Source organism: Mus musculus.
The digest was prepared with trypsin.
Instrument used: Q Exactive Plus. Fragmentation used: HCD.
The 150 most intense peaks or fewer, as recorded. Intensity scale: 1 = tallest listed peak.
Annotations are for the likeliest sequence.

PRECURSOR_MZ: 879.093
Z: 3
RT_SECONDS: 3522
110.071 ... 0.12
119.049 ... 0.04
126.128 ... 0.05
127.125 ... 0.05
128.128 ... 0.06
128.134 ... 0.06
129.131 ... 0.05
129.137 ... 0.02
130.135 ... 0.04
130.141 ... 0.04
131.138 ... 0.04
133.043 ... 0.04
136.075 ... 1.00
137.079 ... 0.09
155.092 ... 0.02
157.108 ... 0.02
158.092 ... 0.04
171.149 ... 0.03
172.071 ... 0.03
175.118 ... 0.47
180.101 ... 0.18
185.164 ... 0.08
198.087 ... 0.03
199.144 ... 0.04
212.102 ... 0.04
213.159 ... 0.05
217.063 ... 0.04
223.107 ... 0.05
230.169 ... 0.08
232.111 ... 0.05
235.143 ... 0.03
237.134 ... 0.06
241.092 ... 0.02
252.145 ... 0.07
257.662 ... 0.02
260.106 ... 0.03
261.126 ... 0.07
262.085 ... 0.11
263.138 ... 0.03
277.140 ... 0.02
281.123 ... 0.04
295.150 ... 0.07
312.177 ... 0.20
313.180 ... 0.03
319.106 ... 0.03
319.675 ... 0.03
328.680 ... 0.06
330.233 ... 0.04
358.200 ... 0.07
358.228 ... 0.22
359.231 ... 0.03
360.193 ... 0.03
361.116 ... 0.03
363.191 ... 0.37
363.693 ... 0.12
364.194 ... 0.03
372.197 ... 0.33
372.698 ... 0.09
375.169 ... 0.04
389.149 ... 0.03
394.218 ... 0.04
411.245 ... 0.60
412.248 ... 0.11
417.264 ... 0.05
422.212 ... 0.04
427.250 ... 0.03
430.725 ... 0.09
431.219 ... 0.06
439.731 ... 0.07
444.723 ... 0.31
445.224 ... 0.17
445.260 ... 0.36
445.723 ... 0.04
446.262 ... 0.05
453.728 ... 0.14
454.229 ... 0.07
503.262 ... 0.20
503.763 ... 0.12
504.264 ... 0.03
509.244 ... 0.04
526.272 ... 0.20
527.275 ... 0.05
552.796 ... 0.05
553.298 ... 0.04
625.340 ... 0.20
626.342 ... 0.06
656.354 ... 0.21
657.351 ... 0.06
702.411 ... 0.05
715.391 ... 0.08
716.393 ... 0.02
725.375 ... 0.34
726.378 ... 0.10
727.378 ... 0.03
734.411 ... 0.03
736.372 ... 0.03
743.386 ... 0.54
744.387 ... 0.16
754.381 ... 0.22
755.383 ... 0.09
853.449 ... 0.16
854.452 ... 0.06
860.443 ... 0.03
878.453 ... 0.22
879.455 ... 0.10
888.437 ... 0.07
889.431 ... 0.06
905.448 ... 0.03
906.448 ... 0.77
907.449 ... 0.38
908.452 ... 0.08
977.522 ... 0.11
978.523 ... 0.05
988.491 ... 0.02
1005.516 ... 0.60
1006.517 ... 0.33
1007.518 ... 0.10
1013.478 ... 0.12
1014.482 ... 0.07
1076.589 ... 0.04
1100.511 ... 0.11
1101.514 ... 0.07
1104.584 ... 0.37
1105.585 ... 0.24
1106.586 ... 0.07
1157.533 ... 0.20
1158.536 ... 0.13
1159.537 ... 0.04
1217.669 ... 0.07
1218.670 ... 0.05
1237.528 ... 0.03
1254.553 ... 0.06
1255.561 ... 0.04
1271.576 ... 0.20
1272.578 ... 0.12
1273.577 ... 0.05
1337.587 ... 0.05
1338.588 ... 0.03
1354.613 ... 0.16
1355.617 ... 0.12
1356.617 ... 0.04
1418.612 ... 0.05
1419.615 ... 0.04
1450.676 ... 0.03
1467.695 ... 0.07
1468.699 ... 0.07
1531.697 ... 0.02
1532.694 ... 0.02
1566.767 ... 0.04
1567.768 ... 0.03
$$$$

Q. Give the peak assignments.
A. 136.075: Y immonium; 906.448: b6; 1005.516: b7; 411.245: y3; 743.386: b5; 175.118: y1; 907.449: b6 isotope; 1104.584: b8; 445.260: b2; 725.375: b5-H2O; 1006.517: b7 isotope; 1105.585: b8 isotope; 754.381: y6; 358.228: b1; 878.453: a6; 656.354: b4; 1157.533: y10; 312.177: y2; 1271.576: y11; 625.340: y5; 526.272: y4; 853.449: y7; 744.387: b5 isotope; 1354.613: y12-CH4SO; 1158.536: y10 isotope; 1013.478: y8; 110.071: H immonium; 1272.578: y11 isotope; 1355.617: y12-CH4SO isotope; 1100.511: y9; 262.085: internal M[+15.9949]N; 977.522: a7; 412.248: y3 isotope; 726.378: b5-H2O isotope; 1007.518: b7 2nd isotope; 879.455: a6 isotope; 755.383: y6 isotope; 137.079: Y immonium isotope; 185.164: internal VI-CO; 908.452: b6 2nd isotope; 230.169: whole tag; 715.391: a5; 1467.695: y13-CH4SO; 888.437: b6-H2O; 1101.514: y9 isotope; 295.150: y2-NH3; 261.126: internal IM[+15.9949]; 1014.482: y8 isotope; 1217.669: b9; 1468.699: y13-CH4SO isotope; 1106.586: b8 2nd isotope; 128.134: reporter; 626.342: y5 isotope; 237.134: internal VH; 128.128: reporter; 1254.553: y11-NH3; 854.452: y7 isotope; 213.159: internal VI; 126.128: reporter; 1218.670: b9 isotope; 446.262: b2 isotope; 127.125: reporter; 1418.612: y12; 129.131: reporter; 1273.577: y11 2nd isotope; 417.264: a2; 527.275: y4 isotope; 232.111: internal C[+57.0215]V-CO; 978.523: a7 isotope; 394.218: y3-NH3; 199.144: internal VV; 1076.589: a8; 130.135: reporter; 212.102: internal PN; 509.244: y4-NH3; 330.233: a1; 1356.617: y12-CH4SO 2nd isotope; 131.138: reporter; 375.169: internal IM[+15.9949]N; 1419.615: y12 isotope; 130.141: reporter; 1255.561: y11-NH3 isotope; 1159.537: y10 2nd isotope; 133.043: C(cam) immonium; 1566.767: y14-CH4SO; 158.092: y1-NH3; 736.372: y6-H2O; 360.193: internal VIM[+15.9949]; 171.149: internal VV-CO; 172.071: internal NG; 263.138: internal YV; 260.106: internal C[+57.0215]V; 319.106: internal M[+15.9949]NG; 427.250: b2-H2O; 359.231: b1 isotope; 389.149: internal C[+57.0215]VE; 313.180: y2 isotope; 1567.768: y14-CH4SO isotope; 727.378: b5-H2O 2nd isotope; 235.143: internal YV-CO; 1531.697: y13; 716.393: a5 isotope; 1532.694: y13 isotope; 988.491: b7-NH3; 157.108: y1-H2O; 129.137: reporter

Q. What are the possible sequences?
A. [+229.1629]-QSPNSYVVIM[+15.9949]NGSC[+57.0215]VEVDVHR - 99%

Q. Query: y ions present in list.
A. y1, y2, y3, y4, y5, y6, y7, y8, y9, y10, y11, y12 and y13.

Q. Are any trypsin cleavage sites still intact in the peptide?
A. It has none.